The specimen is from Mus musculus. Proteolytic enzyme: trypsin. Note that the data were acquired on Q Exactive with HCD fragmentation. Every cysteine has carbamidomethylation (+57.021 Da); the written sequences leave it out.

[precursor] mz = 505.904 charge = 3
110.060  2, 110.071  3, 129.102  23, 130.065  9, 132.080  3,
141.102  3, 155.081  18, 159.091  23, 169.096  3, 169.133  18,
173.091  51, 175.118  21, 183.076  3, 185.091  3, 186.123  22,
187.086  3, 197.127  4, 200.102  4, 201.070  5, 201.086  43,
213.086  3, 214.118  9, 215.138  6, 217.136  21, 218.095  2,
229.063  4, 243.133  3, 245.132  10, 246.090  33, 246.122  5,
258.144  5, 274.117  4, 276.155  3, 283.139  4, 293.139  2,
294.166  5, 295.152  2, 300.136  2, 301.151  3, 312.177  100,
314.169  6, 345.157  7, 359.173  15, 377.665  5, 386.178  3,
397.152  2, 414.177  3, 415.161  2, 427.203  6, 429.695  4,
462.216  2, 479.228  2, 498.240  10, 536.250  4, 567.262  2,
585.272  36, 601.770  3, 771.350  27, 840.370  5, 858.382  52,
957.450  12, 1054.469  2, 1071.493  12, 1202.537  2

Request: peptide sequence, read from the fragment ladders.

With a charge of 3+, the precursor at m/z 505.904 amounts to 1514.690 Da as a neutral molecule.

With water plus a proton (19.018) as the starting point, the y ladder from the C-terminus reads:
y1 175.118: +156.100 = R
y2 312.177: +137.059 = H
y3 427.203: +115.026 = D
y4 498.240: +71.037 = A
y5 585.272: +87.032 = S
y6 771.350: +186.078 = W
y7 858.382: +87.032 = S
y8 957.450: +99.068 = V
y9 1071.493: +114.043 = N
y10 1202.537: +131.044 = M
End of the y ladder to MH+: 313.16 = a gap, not read here

The b series goes from the N-terminus, and its starting value is a proton (1.007):
b2 201.086: +200.079 = a gap, perhaps A + E
b3 314.169: +113.083 = L/I

These steps get as far as <200.079>LMNVSWSADHR, leaving the gaps open. L = Leu or Ile.

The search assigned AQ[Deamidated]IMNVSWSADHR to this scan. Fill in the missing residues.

The gap of 200.079 is AQ[Deamidated], calculated 200.080.
Total: 1514.694 Da calculated, 1514.690 Da from the precursor.

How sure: almost certain
Fragment ions:
* 110.071 = Imm-H
* 159.091 = Imm-W
* 173.091 = a2
* 175.118 = y1
* 183.076 = b2-H2O
* 186.123 = internal NV-CO
* 201.086 = b2
* 214.118 = internal NV
* 215.138 = internal Q[Deamidated]I-CO
* 217.136 = internal IM-CO
* 218.095 = internal MN-CO
* 243.133 = internal Q[Deamidated]I
* 245.132 = internal IM
* 246.090 = internal MN
* 246.122 = internal SW-CO
* 274.117 = internal SW
* 283.139 = internal NVS-H2O
* 293.139 = y5++
* 294.166 = y2-H2O
* 295.152 = y2-NH3
* 301.151 = internal NVS
* 312.177 = y2
* 314.169 = b3
* 345.157 = internal MNV
* 359.173 = internal IMN
* 377.665 = y6-NH3++
* 386.178 = y6++
* 427.203 = y3
* 429.695 = y7++
* 479.228 = y8++
* 498.240 = y4
* 536.250 = y9++
* 567.262 = y5-H2O
* 585.272 = y5
* 601.770 = y10++
* 771.350 = y6
* 840.370 = y7-H2O
* 858.382 = y7
* 957.450 = y8
* 1054.469 = y9-NH3
* 1071.493 = y9
* 1202.537 = y10